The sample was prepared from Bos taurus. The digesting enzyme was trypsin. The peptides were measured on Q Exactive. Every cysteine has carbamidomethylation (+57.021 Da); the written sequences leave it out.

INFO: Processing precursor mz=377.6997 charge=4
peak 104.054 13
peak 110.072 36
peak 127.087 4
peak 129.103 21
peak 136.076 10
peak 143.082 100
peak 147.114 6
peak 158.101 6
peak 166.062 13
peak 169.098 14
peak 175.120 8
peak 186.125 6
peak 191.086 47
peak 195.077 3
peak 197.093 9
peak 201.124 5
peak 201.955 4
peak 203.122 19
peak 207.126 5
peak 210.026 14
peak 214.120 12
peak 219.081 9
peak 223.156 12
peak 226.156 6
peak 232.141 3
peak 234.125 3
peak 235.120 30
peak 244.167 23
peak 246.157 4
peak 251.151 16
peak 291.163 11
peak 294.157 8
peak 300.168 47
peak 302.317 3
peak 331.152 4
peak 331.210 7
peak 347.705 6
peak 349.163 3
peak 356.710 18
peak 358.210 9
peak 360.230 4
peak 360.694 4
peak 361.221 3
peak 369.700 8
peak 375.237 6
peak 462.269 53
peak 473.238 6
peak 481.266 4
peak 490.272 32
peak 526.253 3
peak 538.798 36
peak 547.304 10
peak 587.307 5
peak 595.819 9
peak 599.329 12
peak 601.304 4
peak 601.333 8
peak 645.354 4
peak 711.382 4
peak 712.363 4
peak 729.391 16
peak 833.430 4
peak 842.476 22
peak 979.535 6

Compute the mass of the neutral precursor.
Take the m/z, subtract 1.00728, multiply what remains by 4, and you get 1506.770 Da.

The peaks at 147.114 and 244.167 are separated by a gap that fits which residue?
Measured gap 97.053 versus residue mass 97.053: a match to proline (P).

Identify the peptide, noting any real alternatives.
#1 SMVNPHIQKDNPK [99%]

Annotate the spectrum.
104.054: immonium M
110.072: immonium H
129.103: y1-H2O
147.114: y1
191.086: a2
219.081: b2
226.156: y2-H2O
244.167: y2
349.163: internal-NPH
358.210: y3
473.238: y4
481.266: y8-H2O(2+)
490.272: y8(2+)
538.798: y9(2+)
587.307: y10-NH3(2+)
595.819: y10(2+)
601.333: y5
645.354: y11(2+)
711.382: y6-H2O
712.363: y6-NH3
729.391: y6
842.476: y7
979.535: y8

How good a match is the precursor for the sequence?
The calculated m/z is 377.6976, so the error is +5.6 ppm.

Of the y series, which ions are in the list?
y1, y2, y3, y4, y5, y6, y7, y8, y9, y10 and y11.

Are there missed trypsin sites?
The sequence shows 1: after K9.